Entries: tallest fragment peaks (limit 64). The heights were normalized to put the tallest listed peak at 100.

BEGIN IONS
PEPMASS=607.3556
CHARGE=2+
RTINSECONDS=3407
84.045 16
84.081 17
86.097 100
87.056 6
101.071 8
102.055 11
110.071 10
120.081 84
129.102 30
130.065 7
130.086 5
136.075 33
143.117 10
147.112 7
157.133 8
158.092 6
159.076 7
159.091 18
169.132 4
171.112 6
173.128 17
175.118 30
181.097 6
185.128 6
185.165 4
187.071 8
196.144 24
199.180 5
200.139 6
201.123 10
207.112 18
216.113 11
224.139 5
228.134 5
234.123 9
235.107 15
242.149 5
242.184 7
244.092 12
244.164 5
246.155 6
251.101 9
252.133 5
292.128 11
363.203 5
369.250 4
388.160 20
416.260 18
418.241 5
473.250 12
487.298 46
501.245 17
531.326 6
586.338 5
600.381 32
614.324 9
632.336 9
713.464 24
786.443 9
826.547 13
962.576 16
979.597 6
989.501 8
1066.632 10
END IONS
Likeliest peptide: FSH[Oxidation]ILIAGLAR - 0.90
PTMs: oxidation on H3 | Molecular formula: C56H92N16O14 | Monoisotopic mass: 1212.6979 Da | Precursor error: -1.0 ppm | Share of listed intensity explained: 58% | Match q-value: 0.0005 | Protein's organism: Phaeodactylum tricornutum | Order not shown by the fragments: G8-L9
Peak assignments: {"imm. L/I": 86.097, "imm. H": 110.071, "imm. F": 120.081, "int GL-CO": 143.117, "int IA-CO": 157.133, "y1-NH3": 158.092, "int GL": 171.112, "y1": 175.118, "int IA": 185.128, "a2": 207.112, "b2": 235.107, "int IAG": 242.149, "y2": 246.155, "b3": 388.160, "y4": 416.260, "a4": 473.250, "y5": 487.298, "b4": 501.245, "y6": 600.381, "b5": 614.324, "y7": 713.464, "y8": 826.547, "y9-NH3": 962.576, "y9": 979.597, "y10": 1066.632}

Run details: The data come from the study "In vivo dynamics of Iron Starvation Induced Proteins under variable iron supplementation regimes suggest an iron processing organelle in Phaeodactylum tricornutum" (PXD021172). The material is from Phaeodactylum tricornutum. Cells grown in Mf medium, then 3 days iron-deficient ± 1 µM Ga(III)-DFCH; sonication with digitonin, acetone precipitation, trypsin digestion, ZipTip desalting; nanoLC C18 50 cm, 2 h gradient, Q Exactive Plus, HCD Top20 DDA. Experimental condition: material: cells. Proteolysis was carried out with trypsin. Instrument = Q Exactive Plus.